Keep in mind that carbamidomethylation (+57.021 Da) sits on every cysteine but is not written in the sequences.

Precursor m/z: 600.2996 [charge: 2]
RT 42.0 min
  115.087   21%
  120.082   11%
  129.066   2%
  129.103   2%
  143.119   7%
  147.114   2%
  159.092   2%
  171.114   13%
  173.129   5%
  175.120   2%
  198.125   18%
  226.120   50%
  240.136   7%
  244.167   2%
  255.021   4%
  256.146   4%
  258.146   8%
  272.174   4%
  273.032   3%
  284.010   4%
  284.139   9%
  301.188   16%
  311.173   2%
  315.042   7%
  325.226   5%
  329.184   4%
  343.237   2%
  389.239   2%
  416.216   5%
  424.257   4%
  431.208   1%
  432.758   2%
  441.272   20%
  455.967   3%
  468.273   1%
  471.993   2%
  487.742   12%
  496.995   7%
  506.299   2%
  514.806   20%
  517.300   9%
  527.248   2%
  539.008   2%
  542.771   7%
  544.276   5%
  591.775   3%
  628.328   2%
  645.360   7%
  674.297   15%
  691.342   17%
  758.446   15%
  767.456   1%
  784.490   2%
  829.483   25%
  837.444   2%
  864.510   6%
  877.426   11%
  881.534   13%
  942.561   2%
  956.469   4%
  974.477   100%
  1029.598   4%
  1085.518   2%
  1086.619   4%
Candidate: PQPWFQDGPK 99%
Mods: none; Elemental formula: C57H78N14O15; Monoisotopic mass: 1198.5771 Da; Mass error: +6.3 ppm; Share of listed intensity explained: 53%; Cleavages seen: 8 of 9; Neutral mass: 1198.585 Da
Matched peaks: 147.11 y1, 244.17 y2, 301.19 y3, 416.22 y4, 544.28 y5, 691.34 y6, 877.43 y7, 974.48 y8, 487.74 y8^2, 226.12 b2, 129.10 y1-H2O, 527.25 y5-NH3, 956.47 y8-H2O, 1085.52 y9-NH3, 542.77 y9-H2O^2, 198.13 a2, 256.15 PW-CO internal, 284.14 PW internal, 431.21 PWF internal, 674.30 PWFQD internal, 120.08 immonium F, 159.09 immonium W

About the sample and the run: The sample is from Homo sapiens. Fragmentation was done with HCD.